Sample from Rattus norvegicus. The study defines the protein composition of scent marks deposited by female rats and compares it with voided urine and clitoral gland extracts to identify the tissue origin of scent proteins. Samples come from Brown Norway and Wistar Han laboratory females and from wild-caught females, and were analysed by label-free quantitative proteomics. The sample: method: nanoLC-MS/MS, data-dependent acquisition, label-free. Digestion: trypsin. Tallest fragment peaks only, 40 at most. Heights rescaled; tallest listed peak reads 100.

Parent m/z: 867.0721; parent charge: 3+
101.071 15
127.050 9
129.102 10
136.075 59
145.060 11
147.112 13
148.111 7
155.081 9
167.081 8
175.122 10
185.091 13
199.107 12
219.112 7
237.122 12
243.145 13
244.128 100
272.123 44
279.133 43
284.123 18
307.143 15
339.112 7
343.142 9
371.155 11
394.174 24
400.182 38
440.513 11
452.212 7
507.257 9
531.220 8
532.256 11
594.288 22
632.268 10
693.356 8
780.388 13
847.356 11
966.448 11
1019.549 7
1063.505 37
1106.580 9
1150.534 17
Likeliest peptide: [Carbamidomethyl]-DVQMTQSPSYLAASPGESVSISC[Carbamidomethyl]K (70%)
Observed mass: 2598.194 Da
Interpreted peaks: 147.112 [y1], 307.143 [y2], 394.174 [y3], 507.257 [y4], 594.288 [y5], 693.356 [y6], 780.388 [y7], 966.448 [y9], 1063.505 [y10], 532.256 [y10++], 1150.534 [y11], 272.123 [b2], 400.182 [b3], 531.220 [b4], 632.268 [b5], 847.356 [b7], 129.102 [y1-H2O], 145.060 [a1], 244.128 [a2], 155.081 [internal PG], 167.081 [internal SP-H2O], 185.091 [internal SP], 284.123 [internal PGE], 371.155 [internal SPGE], 101.071 [imm. Q], 136.075 [imm. Y]